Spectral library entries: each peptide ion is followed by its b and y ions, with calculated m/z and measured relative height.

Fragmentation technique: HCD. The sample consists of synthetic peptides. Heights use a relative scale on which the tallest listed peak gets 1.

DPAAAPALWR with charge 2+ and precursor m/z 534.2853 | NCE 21
642.372, 1.000 [y5+]
426.198, 0.690 [b5+]
713.409, 0.560 [y6+]
355.161, 0.520 [b4+]
284.124, 0.360 [b3+]
784.446, 0.340 [y7+]
855.484, 0.140 [y8+]
213.087, 0.130 [b2+]
476.772, 0.110 [y9++]
321.690, 0.040 [y5++]
357.208, 0.030 [y6++]
361.198, 0.030 [y2+]
428.245, 0.030 [y8++]
175.119, 0.020 [y1+]
545.319, 0.020 [y4+]
474.282, 0.010 [y3+]
707.372, 0.010 [b8+]

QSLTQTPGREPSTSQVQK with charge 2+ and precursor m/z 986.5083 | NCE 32
1313.681, 1.000 [y12+]
969.511, 0.610 [b9+]
275.171, 0.540 [y2+]
374.240, 0.410 [y3+]
1414.729, 0.370 [y13+]
216.098, 0.360 [b2+]
1697.845, 0.310 [b16+]
430.230, 0.280 [b4+]
1598.777, 0.250 [b15+]
1098.554, 0.240 [b10+]
1470.718, 0.240 [b14+]
874.463, 0.230 [y8+]
147.113, 0.210 [y1+]
657.344, 0.160 [y12++]
690.378, 0.150 [y6+]

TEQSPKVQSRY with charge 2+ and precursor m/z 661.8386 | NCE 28
546.793, 1.000 [y9++]
877.489, 0.990 [y7+]
964.521, 0.475 [y8+]
231.098, 0.434 [b2+]
359.156, 0.344 [b3+]
446.188, 0.323 [b4+]
553.273, 0.323 [y4+]
482.764, 0.313 [y8++]
439.248, 0.293 [y7++]
571.302, 0.283 [b10++]
652.341, 0.273 [y5+]
611.315, 0.242 [y10++]
1092.580, 0.202 [y9+]
425.214, 0.141 [y3+]
770.404, 0.121 [b7+]
780.436, 0.091 [y6+]
898.463, 0.051 [b8+]
338.182, 0.040 [y2+]
390.722, 0.030 [y6++]
671.336, 0.030 [b6+]
543.241, 0.020 [b5+]
182.081, 0.010 [y1+]

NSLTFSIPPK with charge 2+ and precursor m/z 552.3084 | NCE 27
341.218, 1.000 [y3+]
789.451, 0.690 [y7+]
902.535, 0.310 [y8+]
688.403, 0.290 [y6+]
202.082, 0.250 [b2+]
315.166, 0.220 [b3+]
244.166, 0.110 [y2+]
541.334, 0.110 [y5+]
147.113, 0.100 [y1+]
416.214, 0.070 [b4+]
454.302, 0.060 [y4+]
989.567, 0.050 [y9+]
957.504, 0.020 [b9+]
395.229, 0.010 [y7++]

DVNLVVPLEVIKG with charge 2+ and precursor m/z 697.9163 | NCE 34
329.146, 1.000 [b3+]
442.230, 0.440 [b4+]
755.466, 0.400 [y7+]
854.535, 0.370 [y8+]
215.103, 0.310 [b2+]
953.603, 0.210 [y9+]
204.134, 0.120 [y2+]
541.298, 0.120 [b5+]
317.218, 0.070 [y3+]
416.287, 0.060 [y4+]
545.329, 0.040 [y5+]
1066.687, 0.040 [y10+]
1180.730, 0.030 [y11+]
378.237, 0.020 [y7++]
640.366, 0.020 [b6+]
658.413, 0.010 [y6+]

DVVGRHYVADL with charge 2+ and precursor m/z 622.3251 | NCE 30
556.778, 1.000 [b10++]
414.212, 0.654 [b7++]
463.746, 0.615 [b8++]
499.264, 0.423 [b9++]
664.353, 0.282 [b6+]
215.103, 0.269 [b2+]
827.416, 0.231 [b7+]
247.129, 0.192 [y2+]
926.484, 0.192 [b8+]
930.479, 0.179 [y8+]
515.277, 0.167 [y9++]
1029.548, 0.167 [y9+]
132.102, 0.090 [y1+]
318.166, 0.077 [y3+]
332.680, 0.077 [b6++]
997.521, 0.077 [b9+]
527.294, 0.064 [b5+]
564.812, 0.064 [y10++]
1112.548, 0.051 [b10+]
314.171, 0.038 [b3+]
417.234, 0.038 [y4+]
465.743, 0.038 [y8++]

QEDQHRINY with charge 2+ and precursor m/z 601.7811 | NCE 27
511.244, 1.000 [b8++]
945.454, 0.840 [y7+]
702.368, 0.480 [y5+]
296.124, 0.450 [y2+]
565.309, 0.400 [y4+]
830.427, 0.290 [y6+]
258.108, 0.260 [b2+]
907.438, 0.250 [b7+]
182.081, 0.240 [y1+]
537.752, 0.160 [y8++]
373.135, 0.150 [b3+]
473.230, 0.140 [y7++]

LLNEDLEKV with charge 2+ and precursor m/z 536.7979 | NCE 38
246.181, 1.000 [y2+]
846.420, 0.820 [y7+]
227.175, 0.680 [b2+]
375.224, 0.310 [y3+]
959.504, 0.310 [y8+]
488.308, 0.290 [y4+]
603.335, 0.230 [y5+]
732.377, 0.180 [y6+]
341.218, 0.110 [b3+]
118.086, 0.100 [y1+]
585.288, 0.080 [b5+]

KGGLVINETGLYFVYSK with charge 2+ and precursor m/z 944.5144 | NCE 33
397.208, 1.000 [y3+]
234.145, 0.840 [y2+]
1082.620, 0.670 [b11+]
455.298, 0.470 [b5+]
1245.684, 0.460 [b12+]
147.113, 0.410 [y1+]
969.536, 0.350 [b10+]
356.229, 0.320 [b4+]
496.277, 0.310 [y4+]
568.382, 0.310 [b6+]
643.345, 0.310 [y5+]
806.408, 0.230 [y6+]
1392.752, 0.230 [b13+]
1320.647, 0.210 [y11+]
1433.731, 0.180 [y12+]
1077.562, 0.150 [y9+]
1491.821, 0.150 [b14+]
976.514, 0.130 [y8+]
541.814, 0.100 [b11++]
811.467, 0.100 [b8+]
1206.604, 0.100 [y10+]
623.346, 0.090 [b12++]
243.145, 0.070 [b3+]
682.425, 0.070 [b7+]
1532.800, 0.070 [y13+]
186.124, 0.050 [b2+]
919.492, 0.040 [y7+]
1654.884, 0.040 [b15+]
485.272, 0.030 [b10++]

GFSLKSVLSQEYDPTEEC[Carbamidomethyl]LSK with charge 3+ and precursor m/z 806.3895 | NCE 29
963.445, 1.000 [y8+]
482.226, 0.520 [y8++]
1078.472, 0.480 [y9+]
832.493, 0.250 [b8+]
1241.535, 0.190 [y10+]
1176.626, 0.160 [b11+]
866.392, 0.150 [y7+]
636.302, 0.140 [y5+]
765.345, 0.140 [y6+]
147.113, 0.120 [y1+]
719.409, 0.120 [b7+]
507.260, 0.110 [y4+]
1454.716, 0.110 [b13+]
1370.578, 0.100 [y11+]
205.097, 0.090 [b2+]
1047.583, 0.090 [b10+]
919.525, 0.080 [b9+]
234.145, 0.070 [y2+]
292.129, 0.070 [b3+]
347.229, 0.050 [y3+]
533.308, 0.050 [b5+]
588.817, 0.050 [b11++]

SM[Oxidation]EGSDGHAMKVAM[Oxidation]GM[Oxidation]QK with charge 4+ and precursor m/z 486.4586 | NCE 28
527.239, 1.000 [y15+++]
570.253, 0.979 [y16+++]
440.879, 0.653 [y12+++]
563.774, 0.469 [y10++]
235.075, 0.449 [b2+]
528.256, 0.265 [y9++]
697.301, 0.224 [y6+]
479.228, 0.184 [y4+]
626.264, 0.163 [y5+]
508.232, 0.143 [y14+++]
364.117, 0.122 [b3+]
421.872, 0.122 [y11+++]
790.355, 0.122 [y15++]
147.113, 0.102 [y1+]
462.736, 0.102 [y8++]
619.265, 0.102 [y17+++]
632.304, 0.102 [y11++]
761.844, 0.102 [y14++]
422.207, 0.082 [y3+]
660.815, 0.082 [y12++]
796.369, 0.082 [y7+]
718.328, 0.061 [y13++]
349.154, 0.041 [y6++]
409.143, 0.020 [b8++]

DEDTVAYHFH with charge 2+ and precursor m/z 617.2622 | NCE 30
674.305, 1.000 [y5+]
245.077, 0.750 [b2+]
461.151, 0.500 [b4+]
773.373, 0.480 [y6+]
360.104, 0.450 [b3+]
603.267, 0.400 [y4+]
989.448, 0.400 [y8+]
440.204, 0.360 [y3+]
303.145, 0.310 [y2+]
874.421, 0.210 [y7+]
156.077, 0.200 [y1+]
495.227, 0.130 [y8++]
387.190, 0.060 [y6++]

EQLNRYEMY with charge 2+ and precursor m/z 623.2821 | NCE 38
182.081, 1.000 [y1+]
988.456, 0.673 [y7+]
933.442, 0.531 [b7+]
875.372, 0.428 [y6+]
258.108, 0.235 [b2+]
313.122, 0.173 [y2+]
641.337, 0.153 [b5+]
804.400, 0.153 [b6+]
761.329, 0.122 [y5+]
1064.483, 0.071 [b8+]
467.225, 0.041 [b7++]
371.193, 0.031 [b3+]

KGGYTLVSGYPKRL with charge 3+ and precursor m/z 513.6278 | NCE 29
513.351, 1.000 [y4+]
820.468, 0.690 [y7+]
620.340, 0.610 [b6+]
705.891, 0.500 [y13++]
136.074, 0.400 [Y immonium]
410.737, 0.350 [y7++]
257.179, 0.320 [y4++]
733.436, 0.270 [y6+]
507.256, 0.190 [b5+]
863.462, 0.190 [b9+]
719.409, 0.170 [b7+]
919.536, 0.150 [y8+]
460.272, 0.140 [y8++]
676.414, 0.100 [y5+]
367.221, 0.090 [y6++]
677.380, 0.090 [y12++]
338.711, 0.080 [y5++]
567.338, 0.070 [y10++]
403.724, 0.060 [b8++]
360.208, 0.050 [b7++]
416.298, 0.050 [y3+]
516.814, 0.050 [y9++]
288.203, 0.030 [y2+]
310.674, 0.030 [b6++]
406.208, 0.030 [b4+]
806.441, 0.030 [b8+]
1026.526, 0.030 [b10+]
1032.620, 0.030 [y9+]
186.124, 0.020 [b2+]
648.869, 0.020 [y11++]